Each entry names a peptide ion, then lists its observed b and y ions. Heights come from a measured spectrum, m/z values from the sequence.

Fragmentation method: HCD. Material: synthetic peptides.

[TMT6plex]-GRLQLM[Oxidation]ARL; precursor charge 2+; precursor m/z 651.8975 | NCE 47
BEGIN PEAKS
ion 132.10: 1250 "y1"
ion 287.19: 2749 "b1"
ion 288.20: 3501 "y2"
ion 342.72: 5000 "b4^2+"
ion 359.24: 7250 "y3"
ion 399.26: 2500 "b5^2+"
ion 443.29: 6747 "b2"
ion 556.38: 9999 "b3"
ion 684.44: 6747 "b4"
ion 797.52: 3249 "b5"
END PEAKS

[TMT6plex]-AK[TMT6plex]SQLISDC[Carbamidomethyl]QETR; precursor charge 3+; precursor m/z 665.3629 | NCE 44
BEGIN PEAKS
ion 175.12: 6601 "y1"
ion 276.17: 7597 "y2"
ion 301.21: 1999 "b1"
ion 329.74: 1000 "b2^2+"
ion 373.25: 1800 "b3^2+"
ion 405.21: 400 "y3"
ion 437.28: 9999 "b4^2+"
ion 448.18: 200 "y7^2+"
ion 493.82: 5898 "b5^2+"
ion 533.27: 800 "y4"
ion 550.37: 2099 "b6^2+"
ion 593.88: 600 "b7^2+"
ion 651.40: 2700 "b8^2+"
ion 658.47: 300 "b2"
ion 693.30: 5698 "y5"
ion 731.41: 300 "b9^2+"
ion 808.33: 600 "y6"
ion 847.44: 200 "y12^2+"
ion 873.56: 600 "b4"
ion 895.36: 1899 "y7"
ion 910.48: 300 "b12^2+"
ion 986.64: 400 "b5"
ion 1008.44: 1200 "y8"
ion 1121.53: 500 "y9"
ion 1249.58: 200 "y10"
ion 1336.62: 400 "y11"
END PEAKS

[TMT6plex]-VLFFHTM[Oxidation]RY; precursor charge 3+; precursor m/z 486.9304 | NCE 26
BEGIN PEAKS
ion 329.24: 909 "b1"
ion 362.17: 2273 "y5^2+"
ion 435.70: 909 "y6^2+"
ion 437.26: 2273 "b5^2+"
ion 442.32: 3635 "b2"
ion 485.22: 909 "y3"
ion 487.79: 1363 "b6^2+"
ion 586.27: 5908 "y4"
ion 589.39: 9999 "b3"
ion 723.32: 2727 "y5"
ion 736.46: 9545 "b4"
ion 870.39: 454 "y6"
END PEAKS

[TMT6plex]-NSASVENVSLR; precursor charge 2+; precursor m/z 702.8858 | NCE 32
BEGIN PEAKS
ion 175.12: 9999 "y1"
ion 344.21: 6664 "b1"
ion 431.25: 5000 "b2"
ion 474.30: 1666 "y4"
ion 502.28: 3332 "b3"
ion 588.35: 6664 "y5"
ion 589.31: 5000 "b4"
ion 688.38: 8334 "b5"
ion 717.39: 1666 "y6"
ion 816.46: 1666 "y7"
ion 817.43: 8334 "b6"
ion 903.49: 3332 "y8"
ion 931.47: 6664 "b7"
ion 974.53: 3332 "y9"
ion 1030.54: 3332 "b8"
ion 1061.56: 5000 "y10"
ion 1117.57: 3332 "b9"
ion 1230.65: 1666 "b10"
END PEAKS

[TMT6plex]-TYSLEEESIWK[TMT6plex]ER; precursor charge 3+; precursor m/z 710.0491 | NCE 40
BEGIN PEAKS
ion 175.12: 9999 "y1"
ion 304.16: 1000 "y2"
ion 331.22: 3401 "b1"
ion 424.25: 1000 "y4^2+"
ion 480.80: 500 "y5^2+"
ion 494.28: 2300 "b2"
ion 524.31: 2500 "y6^2+"
ion 581.31: 5497 "b3"
ion 588.83: 1700 "y7^2+"
ion 653.35: 1500 "y8^2+"
ion 661.42: 900 "y3"
ion 694.40: 3701 "b4"
ion 717.87: 500 "y9^2+"
ion 774.42: 800 "y10^2+"
ion 817.93: 1200 "y11^2+"
ion 823.44: 5698 "b5"
ion 847.50: 2700 "y4"
ion 899.46: 1500 "y12^2+"
ion 912.99: 400 "b11^2+"
ion 952.48: 3300 "b6"
ion 960.58: 800 "y5"
ion 977.51: 1400 "b12^2+"
ion 1047.61: 1800 "y6"
ion 1081.53: 2400 "b7"
ion 1168.56: 2300 "b8"
ion 1176.66: 1400 "y7"
ion 1281.64: 800 "b9"
ion 1305.70: 1200 "y8"
ion 1434.74: 1300 "y9"
ion 1547.83: 500 "y10"
END PEAKS

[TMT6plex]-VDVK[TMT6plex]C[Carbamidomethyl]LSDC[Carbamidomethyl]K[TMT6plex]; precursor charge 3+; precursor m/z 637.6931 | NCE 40
BEGIN PEAKS
ion 329.24: 3000 "b1"
ion 376.28: 1999 "y1"
ion 444.27: 9999 "b2"
ion 450.80: 1500 "b4^2+"
ion 530.81: 2099 "b5^2+"
ion 536.31: 9301 "y2"
ion 543.33: 1999 "b3"
ion 587.36: 1000 "b6^2+"
ion 630.87: 700 "b7^2+"
ion 651.33: 1999 "y3"
ion 684.87: 1300 "y7^2+"
ion 688.39: 4599 "b8^2+"
ion 734.41: 3798 "y8^2+"
ion 738.37: 4499 "y4"
ion 768.40: 500 "b9^2+"
ion 791.92: 2400 "y9^2+"
ion 851.45: 1899 "y5"
ion 900.59: 400 "b4"
ion 1011.48: 3200 "y6"
ion 1060.62: 300 "b5"
ion 1173.71: 200 "b6"
ion 1260.74: 200 "b7"
ion 1368.74: 200 "y7"
ion 1375.77: 600 "b8"
ion 1582.83: 500 "y9"
END PEAKS

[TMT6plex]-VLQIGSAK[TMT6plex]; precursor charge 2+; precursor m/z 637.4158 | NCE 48
BEGIN PEAKS
ion 329.24: 9999 "b1"
ion 376.28: 4199 "y1"
ion 442.32: 4599 "b2"
ion 447.31: 1300 "y2"
ion 534.34: 900 "y3"
ion 570.38: 4399 "b3"
ion 591.37: 2600 "y4"
ion 683.47: 500 "b4"
ion 704.45: 900 "y5"
ion 740.49: 500 "b5"
ion 827.52: 600 "b6"
ion 945.59: 600 "y7"
END PEAKS

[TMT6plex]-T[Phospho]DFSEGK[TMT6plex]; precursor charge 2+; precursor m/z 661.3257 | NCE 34
BEGIN PEAKS
ion 376.28: 3601 "y1"
ion 411.18: 4699 "b1"
ion 433.30: 8500 "y2"
ion 526.21: 5000 "b2"
ion 562.34: 3899 "y3"
ion 649.37: 5497 "y4"
ion 673.28: 1700 "b3"
ion 796.44: 9999 "y5"
ion 889.35: 600 "b5"
ion 911.47: 6098 "y6"
END PEAKS

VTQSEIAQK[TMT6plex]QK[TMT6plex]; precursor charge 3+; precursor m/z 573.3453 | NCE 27
BEGIN PEAKS
ion 201.12: 1300 "b2"
ion 376.28: 1800 "y1"
ion 431.30: 2800 "y3^2+"
ion 495.33: 2600 "y4^2+"
ion 504.33: 2700 "y2"
ion 530.85: 6699 "y5^2+"
ion 587.39: 3200 "y6^2+"
ion 651.91: 3200 "y7^2+"
ion 695.43: 9999 "y8^2+"
ion 759.46: 5000 "y9^2+"
ion 809.98: 1500 "y10^2+"
END PEAKS

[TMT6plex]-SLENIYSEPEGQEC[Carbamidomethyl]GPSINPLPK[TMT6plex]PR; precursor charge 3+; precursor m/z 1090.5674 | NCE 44
BEGIN PEAKS
ion 175.12: 800 "y1"
ion 272.17: 1300 "y2"
ion 317.20: 3401 "b1"
ion 363.74: 300 "y4^2+"
ion 430.29: 2300 "b2"
ion 468.81: 300 "y6^2+"
ion 559.33: 5200 "b3"
ion 673.37: 9999 "b4"
ion 726.48: 2099 "y4"
ion 786.46: 3401 "b5"
ion 839.57: 300 "y5"
ion 936.62: 1999 "y6"
ion 949.52: 1500 "b6"
ion 1036.55: 900 "b7"
ion 1050.66: 1000 "y7"
ion 1163.75: 200 "y8"
ion 1165.59: 500 "b8"
ion 1250.78: 200 "y9"
ion 1347.83: 300 "y10"
ion 1404.85: 400 "y11"
ion 1564.88: 100 "y12"
END PEAKS

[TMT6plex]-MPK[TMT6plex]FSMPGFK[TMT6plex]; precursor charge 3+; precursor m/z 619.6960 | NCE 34
BEGIN PEAKS
ion 339.21: 700 "y4^2+"
ion 361.21: 4599 "b1"
ion 376.28: 3100 "y1"
ion 408.26: 500 "b3^2+"
ion 448.25: 100 "y6^2+"
ion 458.26: 100 "b2"
ion 481.80: 1100 "b4^2+"
ion 523.34: 900 "y2"
ion 525.31: 3899 "b5^2+"
ion 580.37: 2099 "y3"
ion 590.83: 2400 "b6^2+"
ion 639.36: 200 "b7^2+"
ion 667.87: 600 "b8^2+"
ion 677.42: 9999 "y4"
ion 700.41: 300 "y8^2+"
ion 741.41: 300 "b9^2+"
ion 748.94: 6601 "y9^2+"
ion 808.46: 1300 "y5"
ion 895.49: 1400 "y6"
ion 962.59: 300 "b4"
ion 1042.56: 1100 "y7"
ion 1049.62: 700 "b5"
ion 1180.66: 700 "b6"
END PEAKS

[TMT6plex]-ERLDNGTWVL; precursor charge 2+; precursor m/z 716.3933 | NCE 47
BEGIN PEAKS
ion 132.10: 1905 "y1"
ion 231.17: 3096 "y2"
ion 359.21: 6430 "b1"
ion 429.24: 4049 "b5^2+"
ion 457.75: 6430 "b6^2+"
ion 508.27: 3334 "b7^2+"
ion 515.31: 4287 "b2"
ion 537.29: 476 "y9^2+"
ion 601.31: 1190 "b8^2+"
ion 628.40: 1667 "b3"
ion 743.42: 9999 "b4"
ion 857.47: 2144 "b5"
ion 914.49: 3572 "b6"
ion 1015.54: 2619 "b7"
ion 1073.57: 476 "y9"
ion 1201.62: 476 "b8"
END PEAKS

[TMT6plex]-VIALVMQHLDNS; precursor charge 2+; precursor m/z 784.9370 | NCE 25
BEGIN PEAKS
ion 220.09: 200 "y2"
ion 329.24: 800 "b1"
ion 442.32: 800 "b2"
ion 448.20: 600 "y4"
ion 513.36: 600 "b3"
ion 561.34: 9198 "b8^2+"
ion 585.26: 2600 "y5"
ion 617.88: 8398 "b9^2+"
ion 626.44: 900 "b4"
ion 675.39: 9999 "b10^2+"
ion 713.32: 700 "y6"
ion 725.51: 2800 "b5"
ion 732.42: 7201 "b11^2+"
ion 844.36: 900 "y7"
ion 856.55: 1400 "b6"
ion 943.43: 300 "y8"
ion 984.61: 3200 "b7"
ion 1121.67: 600 "b8"
ion 1127.55: 400 "y10"
ion 1240.64: 400 "y11"
END PEAKS

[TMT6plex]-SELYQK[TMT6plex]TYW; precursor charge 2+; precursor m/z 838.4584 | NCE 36
BEGIN PEAKS
ion 205.10: 1000 "y1"
ion 317.20: 2700 "b1"
ion 446.24: 8197 "b2"
ion 559.33: 6801 "b3"
ion 604.36: 4899 "b6^2+"
ion 654.88: 4599 "b7^2+"
ion 722.39: 9999 "b4"
ion 736.41: 2700 "b8^2+"
ion 826.47: 4199 "y4"
ion 850.45: 5400 "b5"
ion 954.52: 2800 "y5"
ion 1117.59: 3300 "y6"
ion 1230.67: 2199 "y7"
ion 1359.71: 1100 "y8"
END PEAKS